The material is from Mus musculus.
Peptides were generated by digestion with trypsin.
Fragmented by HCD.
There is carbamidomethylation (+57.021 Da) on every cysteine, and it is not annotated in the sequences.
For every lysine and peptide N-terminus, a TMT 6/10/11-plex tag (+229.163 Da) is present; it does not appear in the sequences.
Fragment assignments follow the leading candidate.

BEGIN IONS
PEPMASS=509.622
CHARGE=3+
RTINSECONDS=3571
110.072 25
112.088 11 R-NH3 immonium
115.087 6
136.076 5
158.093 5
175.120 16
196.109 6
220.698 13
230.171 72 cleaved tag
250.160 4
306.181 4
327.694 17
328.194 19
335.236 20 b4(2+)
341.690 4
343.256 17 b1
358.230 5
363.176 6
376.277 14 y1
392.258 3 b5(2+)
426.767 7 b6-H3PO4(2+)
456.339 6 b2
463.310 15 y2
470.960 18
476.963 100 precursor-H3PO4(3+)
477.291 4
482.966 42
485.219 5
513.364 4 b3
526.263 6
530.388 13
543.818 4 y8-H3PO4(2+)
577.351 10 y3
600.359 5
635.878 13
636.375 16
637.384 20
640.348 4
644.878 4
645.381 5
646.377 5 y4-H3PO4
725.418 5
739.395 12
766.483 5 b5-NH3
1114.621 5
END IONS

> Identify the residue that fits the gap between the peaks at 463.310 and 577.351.
The gap amounts to 114.041; the matching residue is asparagine (N) at residue mass 114.043.

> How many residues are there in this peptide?
It contains 9 residues.

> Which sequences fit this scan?
LLGRNS(+79.97)NSK
Probability: 0.99

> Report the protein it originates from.
Cold shock domain-containing protein E1 (Csde1, Q91W50), residues 509 to 517.